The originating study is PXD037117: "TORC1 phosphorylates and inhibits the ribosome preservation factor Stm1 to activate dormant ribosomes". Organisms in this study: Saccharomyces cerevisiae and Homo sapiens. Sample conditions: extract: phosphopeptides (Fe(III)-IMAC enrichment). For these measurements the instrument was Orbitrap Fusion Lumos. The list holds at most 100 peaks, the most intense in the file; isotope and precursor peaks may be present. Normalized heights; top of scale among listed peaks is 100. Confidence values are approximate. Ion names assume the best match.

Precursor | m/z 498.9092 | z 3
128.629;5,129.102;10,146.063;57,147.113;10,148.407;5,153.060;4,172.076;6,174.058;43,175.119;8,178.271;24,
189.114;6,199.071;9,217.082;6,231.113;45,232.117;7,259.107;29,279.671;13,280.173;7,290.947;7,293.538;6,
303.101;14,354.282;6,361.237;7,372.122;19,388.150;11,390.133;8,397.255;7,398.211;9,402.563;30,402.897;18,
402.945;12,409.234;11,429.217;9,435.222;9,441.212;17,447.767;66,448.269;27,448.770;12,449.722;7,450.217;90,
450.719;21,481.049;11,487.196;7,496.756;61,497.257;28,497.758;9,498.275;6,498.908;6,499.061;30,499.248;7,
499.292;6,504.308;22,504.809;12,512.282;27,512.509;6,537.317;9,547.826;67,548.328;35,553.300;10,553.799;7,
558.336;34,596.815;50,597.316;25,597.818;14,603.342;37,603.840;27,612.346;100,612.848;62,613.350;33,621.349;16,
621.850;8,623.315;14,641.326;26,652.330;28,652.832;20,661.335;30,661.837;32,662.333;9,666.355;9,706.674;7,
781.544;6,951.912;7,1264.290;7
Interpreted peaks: 175.119 [y1] | 558.336 [y5] | 279.671 [y5 2+] | 496.756 [y8 2+] | 553.300 [y9 2+] | 596.815 [y10 2+] | 398.211 [y10 3+] | 661.335 [y11 2+] | 174.058 [b1] | 303.101 [b2] | 390.133 [b3] | 447.767 [y8-H3PO4 2+] | 504.308 [y9-H3PO4 2+] | 547.826 [y10-H3PO4 2+] | 612.346 [y11-H3PO4 2+] | 652.330 [y11-H2O 2+] | 372.122 [b3-H2O] | 146.063 [a1] | 498.908 [precursor 3+] | 199.071 [internal ES-H2O] | 217.082 [internal ES] | 280.173 [y5 2+ isotope] | 448.269 [y8-H3PO4 2+ isotope] | 448.770 [y8-H3PO4 2+ 2nd isotope] | 497.257 [y8 2+ isotope] | 497.758 [y8 2+ 2nd isotope] | 499.248 [precursor 3+ isotope] | 504.809 [y9-H3PO4 2+ isotope] | 548.328 [y10-H3PO4 2+ isotope] | 553.799 [y9 2+ isotope] | 597.316 [y10 2+ isotope] | 597.818 [y10 2+ 2nd isotope] | 612.848 [y11-H3PO4 2+ isotope] | 613.350 [y11-H3PO4 2+ 2nd isotope] | 652.832 [y11-H2O 2+ isotope] | 661.837 [y11 2+ isotope] | 662.333 [y11 2+ 2nd isotope]
Leading candidate: [Acetyl]-MESLPRT[Phospho]PTKGR
How sure: very high
Bond coverage: 6 of 11 | Order taken from the database: P5-T7, P8-G11